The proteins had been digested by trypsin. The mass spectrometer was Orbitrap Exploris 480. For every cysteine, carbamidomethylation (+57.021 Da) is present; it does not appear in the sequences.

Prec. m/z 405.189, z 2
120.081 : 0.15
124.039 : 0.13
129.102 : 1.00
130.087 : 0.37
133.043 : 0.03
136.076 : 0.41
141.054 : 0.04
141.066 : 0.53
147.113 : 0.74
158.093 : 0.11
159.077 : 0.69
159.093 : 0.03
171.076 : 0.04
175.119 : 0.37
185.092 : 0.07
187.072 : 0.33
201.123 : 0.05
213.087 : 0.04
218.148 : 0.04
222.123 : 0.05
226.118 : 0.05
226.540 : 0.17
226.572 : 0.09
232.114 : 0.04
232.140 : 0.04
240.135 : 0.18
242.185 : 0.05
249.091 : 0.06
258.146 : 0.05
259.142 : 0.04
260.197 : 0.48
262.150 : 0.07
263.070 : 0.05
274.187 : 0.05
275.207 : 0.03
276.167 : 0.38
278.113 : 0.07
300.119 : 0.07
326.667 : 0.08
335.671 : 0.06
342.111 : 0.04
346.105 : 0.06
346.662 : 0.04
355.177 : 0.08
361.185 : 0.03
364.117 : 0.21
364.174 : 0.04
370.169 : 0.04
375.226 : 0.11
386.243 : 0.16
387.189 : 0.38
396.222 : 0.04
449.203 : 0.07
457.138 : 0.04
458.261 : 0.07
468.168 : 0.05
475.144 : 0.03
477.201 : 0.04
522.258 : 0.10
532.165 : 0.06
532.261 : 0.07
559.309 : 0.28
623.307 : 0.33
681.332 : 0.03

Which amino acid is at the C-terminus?
K = lysine.

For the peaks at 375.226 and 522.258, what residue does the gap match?
Observed 147.032, residue mass 147.035, matched to methionine (M) with oxidation.

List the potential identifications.
GETM(ox)DIK - very high

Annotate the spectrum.
129.102 is y1-H2O, 130.087 is y1-NH3, 147.113 is y1, 159.077 is a2, 187.072 is b2, 242.185 is y2-H2O, 260.197 is y2, 346.105 is int(TM(ox)D-H2O), 364.117 is int(TM(ox)D), 375.226 is y3, 458.261 is y4-CH4SO, 477.201 is int(TM(ox)DI), 522.258 is y4, 559.309 is y5-CH4SO, 623.307 is y5

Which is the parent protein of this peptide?
Permease component of ribose/xylose/arabinose/galactoside ABC-type transporters (Ferpe_1692, H9UE07), residues 2 to 8.

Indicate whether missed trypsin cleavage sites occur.
No missed sites.

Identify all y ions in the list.
y1, y2, y3, y4 and y5.